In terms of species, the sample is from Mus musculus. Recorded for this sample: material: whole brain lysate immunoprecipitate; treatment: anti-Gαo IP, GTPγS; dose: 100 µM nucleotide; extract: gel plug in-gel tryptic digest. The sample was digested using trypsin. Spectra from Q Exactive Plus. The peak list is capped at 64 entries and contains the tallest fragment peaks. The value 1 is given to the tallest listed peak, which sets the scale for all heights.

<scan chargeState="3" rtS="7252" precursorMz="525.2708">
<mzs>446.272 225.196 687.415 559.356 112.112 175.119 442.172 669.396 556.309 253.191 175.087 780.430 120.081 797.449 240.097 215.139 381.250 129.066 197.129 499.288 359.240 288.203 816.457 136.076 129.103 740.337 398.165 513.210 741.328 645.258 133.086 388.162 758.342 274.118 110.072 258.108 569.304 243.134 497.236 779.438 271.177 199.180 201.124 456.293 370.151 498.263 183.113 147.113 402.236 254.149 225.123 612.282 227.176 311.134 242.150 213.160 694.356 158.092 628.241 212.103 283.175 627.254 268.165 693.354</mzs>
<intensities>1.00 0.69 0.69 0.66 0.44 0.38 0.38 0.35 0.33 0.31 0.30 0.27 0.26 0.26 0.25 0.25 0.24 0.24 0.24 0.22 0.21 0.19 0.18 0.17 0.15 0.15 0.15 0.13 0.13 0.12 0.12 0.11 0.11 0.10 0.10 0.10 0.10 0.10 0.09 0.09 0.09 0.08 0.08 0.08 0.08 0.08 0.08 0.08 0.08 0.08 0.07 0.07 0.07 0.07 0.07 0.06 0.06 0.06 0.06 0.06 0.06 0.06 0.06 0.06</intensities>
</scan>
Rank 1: EQW[Oxidation]ANLEQLSAIR
P(correct): 75%
Fragment assignments: 446.272 = y4+; 687.415 = y6+; 559.356 = y5+; 175.119 = y1+; 442.172 = b3-H2O+; 240.097 = b2-H2O+; 215.139 = internal LE-CO; 359.240 = y3+; 288.203 = y2+; 816.457 = y7+; 740.337 = b6-H2O+; 513.210 = b4-H2O+; 645.258 = b5+; 388.162 = internal W[Oxidation]AN; 758.342 = b6+; 274.118 = internal W[Oxidation]A; 258.108 = b2+; 243.134 = internal LE; 271.177 = y2-NH3+; 201.124 = internal LS; 183.113 = internal LS-H2O; 225.123 = internal LE-H2O; 242.150 = internal QL; 158.092 = y1-NH3+; 628.241 = b5-NH3+; 627.254 = b5-H2O+